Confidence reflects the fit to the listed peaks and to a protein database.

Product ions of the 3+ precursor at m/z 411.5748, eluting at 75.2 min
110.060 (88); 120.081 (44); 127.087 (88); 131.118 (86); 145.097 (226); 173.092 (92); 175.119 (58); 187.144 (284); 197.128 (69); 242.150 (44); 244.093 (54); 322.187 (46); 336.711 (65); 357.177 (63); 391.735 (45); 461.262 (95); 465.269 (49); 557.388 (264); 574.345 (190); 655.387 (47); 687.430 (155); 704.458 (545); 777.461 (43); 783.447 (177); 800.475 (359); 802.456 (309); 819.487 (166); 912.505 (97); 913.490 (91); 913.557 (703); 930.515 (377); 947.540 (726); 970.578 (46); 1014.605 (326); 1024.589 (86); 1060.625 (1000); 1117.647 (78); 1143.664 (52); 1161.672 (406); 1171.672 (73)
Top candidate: ATLQDIIRRF 0.99
Formula: C55H93N17O15
Precursor error: -0.9 ppm
Matched intensity: 59%
Backbone bonds with an ion: 6 of 9
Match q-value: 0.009
Measured neutral mass: 1231.703 Da
Residues whose order the peaks leave open: I6-R8, R9-F10
Annotation:
* 1060.625 = y8
* 947.540 = y7
* 704.458 = y5
* 1161.672 = y9
* 930.515 = y7-NH3
* 802.456 = y6-NH3
* 145.097 = a2
* 574.345 = y4-NH3
* 819.487 = y6
* 687.430 = y5-NH3
* 461.262 = y3-NH3
* 173.092 = b2
* 357.177 = LQD internal
* 244.093 = QD internal
* 1143.664 = y9-H2O
* 465.269 = y7-H2O^2+
* 322.187 = y2
* 242.150 = LQ internal
* 120.081 = Imm-F

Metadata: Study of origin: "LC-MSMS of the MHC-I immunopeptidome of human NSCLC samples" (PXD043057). Organism: Homo sapiens. Digestion: none; peptides measured without protease treatment. What were the spectra measured on? orbitrap.